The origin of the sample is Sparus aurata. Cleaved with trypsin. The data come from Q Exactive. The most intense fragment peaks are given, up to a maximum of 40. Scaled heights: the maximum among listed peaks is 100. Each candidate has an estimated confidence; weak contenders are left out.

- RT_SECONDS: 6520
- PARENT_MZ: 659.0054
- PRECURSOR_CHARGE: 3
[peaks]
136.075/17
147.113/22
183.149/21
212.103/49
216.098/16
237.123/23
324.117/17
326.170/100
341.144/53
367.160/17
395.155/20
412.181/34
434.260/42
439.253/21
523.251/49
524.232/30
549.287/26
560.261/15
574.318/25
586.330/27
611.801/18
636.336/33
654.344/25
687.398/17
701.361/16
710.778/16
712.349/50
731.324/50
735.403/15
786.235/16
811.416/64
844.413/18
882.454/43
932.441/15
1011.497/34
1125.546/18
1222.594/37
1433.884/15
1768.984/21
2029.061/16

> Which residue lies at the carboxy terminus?
That is lysine (K).

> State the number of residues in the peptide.
Residues: 18.

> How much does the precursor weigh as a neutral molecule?
By the relation M = (m/z − 1.00728) × 3, M is 1973.994 Da.

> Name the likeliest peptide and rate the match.
QSPIDIVPNEAVYDSSLK
Assignment confidence: confident, 99%

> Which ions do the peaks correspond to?
Imm-Y (136.08), y1 (147.11), int(PN) (212.10), b2 (216.10), int(PID) (326.17), int(PNE) (341.14), int(PNEA) (412.18), y4 (434.26), int(PIDI) (439.25), b5-H2O (523.25), b5-NH3 (524.23), y5 (549.29), y11++ (611.80), b6-H2O (636.34), b6 (654.34), y6 (712.35), b7-H2O (735.40), y7 (811.42), y8 (882.45), y9 (1011.50), y10 (1125.55), y11 (1222.59)

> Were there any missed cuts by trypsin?
None present.

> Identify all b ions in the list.
b2 and b6.

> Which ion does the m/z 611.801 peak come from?
Ion: y11++. m/z: 611.801. Corresponds to the last 11 residues (PNEAVYDSSLK), charge 2+.

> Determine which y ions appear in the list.
y1, y4, y5, y6, y7, y8, y9, y10 and y11.